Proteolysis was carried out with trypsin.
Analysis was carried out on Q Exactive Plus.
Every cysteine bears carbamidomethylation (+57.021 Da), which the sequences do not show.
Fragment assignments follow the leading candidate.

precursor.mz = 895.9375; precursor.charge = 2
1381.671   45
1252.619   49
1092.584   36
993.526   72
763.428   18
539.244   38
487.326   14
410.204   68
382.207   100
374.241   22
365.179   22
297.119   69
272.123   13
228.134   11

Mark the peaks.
{"y3 +NLK": 374.241, "y4 +L": 487.326, "y6 +EF": 763.428, "y8 +TE": 993.526, "y9 +V": 1092.584, "y10 +C": 1252.619, "y11 +E": 1381.671, "b3 +(-17.03)-QAN": 297.119, "b4 +I": 410.204, "b5 +E": 539.244, "a4": 382.207, "internal NI": 228.134}

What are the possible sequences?
(-17.03)-QANIECVTEEFLNLK - near certain, 99%

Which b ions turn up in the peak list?
b3, b4 and b5.